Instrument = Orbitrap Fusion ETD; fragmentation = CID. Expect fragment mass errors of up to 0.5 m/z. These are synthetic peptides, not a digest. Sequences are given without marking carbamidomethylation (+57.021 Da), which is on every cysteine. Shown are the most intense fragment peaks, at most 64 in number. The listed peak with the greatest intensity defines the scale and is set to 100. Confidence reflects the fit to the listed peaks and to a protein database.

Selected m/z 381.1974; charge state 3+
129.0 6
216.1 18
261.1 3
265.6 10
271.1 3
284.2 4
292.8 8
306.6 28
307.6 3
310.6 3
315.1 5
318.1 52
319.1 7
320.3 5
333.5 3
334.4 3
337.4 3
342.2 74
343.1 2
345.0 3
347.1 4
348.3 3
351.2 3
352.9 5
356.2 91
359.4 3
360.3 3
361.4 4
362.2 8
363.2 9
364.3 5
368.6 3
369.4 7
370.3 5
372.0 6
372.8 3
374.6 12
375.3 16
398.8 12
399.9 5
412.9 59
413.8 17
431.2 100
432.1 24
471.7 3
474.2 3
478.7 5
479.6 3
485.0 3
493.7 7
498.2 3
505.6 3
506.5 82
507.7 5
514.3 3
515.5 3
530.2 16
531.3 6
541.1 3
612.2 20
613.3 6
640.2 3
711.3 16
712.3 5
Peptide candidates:
1. AAHTCAVLGNK | 0.99
PTMs: only the fixed ones | Calculated monoisotopic mass: 1140.5710 Da | Precursor error: -0.5 ppm | Matched intensity: 57% | Backbone bonds with an ion: 6 of 10 | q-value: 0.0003
Annotated peaks:
129.0 6 y1-H2O
216.1 18 y4++
261.1 3 y2
265.6 10 y5++
271.1 3 b5++
284.2 4 none
292.8 8 none
306.6 28 b6++
307.6 3 none
310.6 3 none
315.1 5 none
318.1 52 y3
319.1 7 none
320.3 5 none
333.5 3 none
334.4 3 none
337.4 3 none
342.2 74 none
343.1 2 none
345.0 3 none
347.1 4 none
348.3 3 none
351.2 3 none
352.9 5 none
356.2 91 b7++
359.4 3 none
360.3 3 none
361.4 4 none
362.2 8 none
363.2 9 none
364.3 5 none
368.6 3 none
369.4 7 none
370.3 5 none
372.0 6 none
372.8 3 none
374.6 12 none
375.3 16 parent-H2O+++
398.8 12 none
399.9 5 none
412.9 59 b8++
413.8 17 none
431.2 100 y4
432.1 24 y4 iso1
471.7 3 none
474.2 3 none
478.7 5 none
479.6 3 none
485.0 3 none
493.7 7 none
498.2 3 b10++
505.6 3 none
506.5 82 none
507.7 5 none
514.3 3 none
515.5 3 none
530.2 16 y5
531.3 6 y5 iso1
541.1 3 b5
612.2 20 b6
613.3 6 b6 iso1
640.2 3 none
711.3 16 b7
712.3 5 b7 iso1